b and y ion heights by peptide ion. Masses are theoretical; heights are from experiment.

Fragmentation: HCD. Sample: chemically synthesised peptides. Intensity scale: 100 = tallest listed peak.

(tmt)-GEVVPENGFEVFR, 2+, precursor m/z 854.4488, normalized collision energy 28
[
* <mz>175.119</mz><i>17</i> = y1
* <mz>287.192</mz><i>5</i> = b1
* <mz>322.187</mz><i>3</i> = y2
* <mz>416.234</mz><i>31</i> = b2
* <mz>421.256</mz><i>14</i> = y3
* <mz>515.303</mz><i>41</i> = b3
* <mz>550.298</mz><i>1</i> = y4
* <mz>614.371</mz><i>100</i> = b4
* <mz>697.367</mz><i>1</i> = y5
* <mz>754.388</mz><i>4</i> = y6
* <mz>868.431</mz><i>19</i> = y7
* <mz>954.509</mz><i>4</i> = b7
* <mz>997.474</mz><i>1</i> = y8
* <mz>1011.531</mz><i>3</i> = b8
* <mz>1094.526</mz><i>68</i> = y9
* <mz>1158.599</mz><i>3</i> = b9
* <mz>1193.595</mz><i>14</i> = y10
* <mz>1287.642</mz><i>9</i> = b10
* <mz>1292.663</mz><i>12</i> = y11
* <mz>1386.710</mz><i>5</i> = b11
* <mz>1421.706</mz><i>3</i> = y12
]

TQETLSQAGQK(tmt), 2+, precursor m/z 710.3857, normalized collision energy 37
[
* <mz>230.114</mz><i>70</i> = b2
* <mz>359.156</mz><i>25</i> = b3
* <mz>376.276</mz><i>45</i> = y1
* <mz>504.334</mz><i>12</i> = y2
* <mz>561.356</mz><i>73</i> = y3
* <mz>632.393</mz><i>76</i> = y4
* <mz>760.451</mz><i>27</i> = y5
* <mz>847.484</mz><i>100</i> = y6
* <mz>960.568</mz><i>24</i> = y7
* <mz>1061.615</mz><i>17</i> = y8
* <mz>1190.658</mz><i>17</i> = y9
]

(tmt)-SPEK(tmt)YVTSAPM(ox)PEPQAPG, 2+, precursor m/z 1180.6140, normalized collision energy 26
[
* <mz>173.092</mz><i>3</i> = y2
* <mz>244.129</mz><i>4</i> = y3
* <mz>317.202</mz><i>3</i> = b1
* <mz>469.241</mz><i>40</i> = y5
* <mz>543.298</mz><i>2</i> = b3
* <mz>695.336</mz><i>20</i> = y7
* <mz>711.406</mz><i>3</i> = b9^2
* <mz>833.450</mz><i>13</i> = b11^2
* <mz>900.555</mz><i>2</i> = b4
* <mz>939.424</mz><i>22</i> = y9
* <mz>946.497</mz><i>53</i> = b13^2
* <mz>995.024</mz><i>2</i> = b14^2
* <mz>1010.461</mz><i>3</i> = y10
* <mz>1059.053</mz><i>41</i> = b15^2
* <mz>1063.619</mz><i>3</i> = b5
* <mz>1094.572</mz><i>100</i> = b16^2
* <mz>1097.493</mz><i>2</i> = y11
* <mz>1162.687</mz><i>6</i> = b6
* <mz>1198.541</mz><i>2</i> = y12
* <mz>1263.735</mz><i>4</i> = b7
* <mz>1350.767</mz><i>6</i> = b8
* <mz>1421.804</mz><i>25</i> = b9
* <mz>1665.892</mz><i>9</i> = b11
* <mz>1891.988</mz><i>5</i> = b13
]

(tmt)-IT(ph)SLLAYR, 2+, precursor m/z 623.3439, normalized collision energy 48
[
* <mz>175.119</mz><i>100</i> = y1
* <mz>338.182</mz><i>19</i> = y2
* <mz>343.254</mz><i>29</i> = b1
* <mz>409.219</mz><i>14</i> = y3
* <mz>522.303</mz><i>8</i> = y4
* <mz>524.268</mz><i>1</i> = b2
* <mz>611.300</mz><i>2</i> = b3
* <mz>635.388</mz><i>5</i> = y5
* <mz>722.420</mz><i>10</i> = y6
* <mz>724.384</mz><i>2</i> = b4
]

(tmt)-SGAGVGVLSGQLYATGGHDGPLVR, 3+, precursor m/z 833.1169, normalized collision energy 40
[
* <mz>175.119</mz><i>21</i> = y1
* <mz>274.187</mz><i>3</i> = y2
* <mz>317.202</mz><i>6</i> = b1
* <mz>374.224</mz><i>4</i> = b2
* <mz>397.219</mz><i>4</i> = y7^2
* <mz>445.261</mz><i>10</i> = b3
* <mz>484.324</mz><i>7</i> = y4
* <mz>502.282</mz><i>31</i> = b4
* <mz>504.765</mz><i>3</i> = y10^2
* <mz>540.283</mz><i>1</i> = y11^2
* <mz>541.346</mz><i>97</i> = y5
* <mz>601.351</mz><i>27</i> = b5
* <mz>656.373</mz><i>11</i> = y6
* <mz>658.372</mz><i>100</i> = b6
* <mz>757.441</mz><i>77</i> = b7
* <mz>793.432</mz><i>4</i> = y7
* <mz>850.453</mz><i>5</i> = y8
* <mz>870.525</mz><i>25</i> = b8
* <mz>907.474</mz><i>15</i> = y9
* <mz>957.557</mz><i>8</i> = b9
* <mz>1008.522</mz><i>15</i> = y10
* <mz>1014.578</mz><i>8</i> = b10
* <mz>1062.563</mz><i>3</i> = y22^2
* <mz>1079.559</mz><i>18</i> = y11
* <mz>1142.637</mz><i>13</i> = b11
* <mz>1242.623</mz><i>14</i> = y12
* <mz>1255.721</mz><i>3</i> = b12
* <mz>1355.707</mz><i>6</i> = y13
* <mz>1540.787</mz><i>2</i> = y15
* <mz>1627.819</mz><i>2</i> = y16
]

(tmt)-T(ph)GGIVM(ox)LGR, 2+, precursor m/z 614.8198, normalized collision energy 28
[
* <mz>175.119</mz><i>31</i> = y1
* <mz>232.140</mz><i>15</i> = y2
* <mz>345.224</mz><i>15</i> = y3
* <mz>411.184</mz><i>100</i> = b1
* <mz>468.206</mz><i>9</i> = b2
* <mz>492.260</mz><i>10</i> = y4
* <mz>525.227</mz><i>8</i> = b3
* <mz>591.328</mz><i>22</i> = y5
* <mz>638.311</mz><i>27</i> = b4
* <mz>737.380</mz><i>25</i> = b5
* <mz>761.434</mz><i>6</i> = y7
* <mz>818.455</mz><i>55</i> = y8
* <mz>884.415</mz><i>9</i> = b6
* <mz>997.499</mz><i>6</i> = b7
* <mz>1054.521</mz><i>6</i> = b8
]

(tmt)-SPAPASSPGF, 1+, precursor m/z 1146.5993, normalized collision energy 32
[
* <mz>317.202</mz><i>43</i> = b1
* <mz>320.160</mz><i>32</i> = y3
* <mz>407.193</mz><i>9</i> = y4
* <mz>414.255</mz><i>3</i> = b2
* <mz>485.292</mz><i>96</i> = b3
* <mz>494.225</mz><i>1</i> = y5
* <mz>582.345</mz><i>5</i> = b4
* <mz>653.382</mz><i>48</i> = b5
* <mz>662.314</mz><i>65</i> = y7
* <mz>733.352</mz><i>5</i> = y8
* <mz>740.414</mz><i>71</i> = b6
* <mz>827.446</mz><i>100</i> = b7
* <mz>830.404</mz><i>55</i> = y9
* <mz>924.499</mz><i>1</i> = b8
* <mz>981.520</mz><i>11</i> = b9
]

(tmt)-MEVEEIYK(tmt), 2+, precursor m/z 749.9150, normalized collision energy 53
[
* <mz>361.211</mz><i>73</i> = b1
* <mz>376.276</mz><i>23</i> = y1
* <mz>490.253</mz><i>100</i> = b2
* <mz>539.339</mz><i>12</i> = y2
* <mz>589.322</mz><i>24</i> = b3
* <mz>652.423</mz><i>2</i> = y3
* <mz>718.364</mz><i>31</i> = b4
* <mz>847.407</mz><i>11</i> = b5
]

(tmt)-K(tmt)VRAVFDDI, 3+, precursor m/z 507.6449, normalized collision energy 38
[
* <mz>132.102</mz><i>25</i> = y1
* <mz>247.129</mz><i>14</i> = y2
* <mz>294.218</mz><i>4</i> = b1^2
* <mz>343.752</mz><i>2</i> = b2^2
* <mz>421.802</mz><i>9</i> = b3^2
* <mz>457.321</mz><i>7</i> = b4^2
* <mz>506.855</mz><i>14</i> = b5^2
* <mz>580.389</mz><i>14</i> = b6^2
* <mz>587.428</mz><i>2</i> = b1
* <mz>637.903</mz><i>61</i> = b7^2
* <mz>695.416</mz><i>100</i> = b8^2
]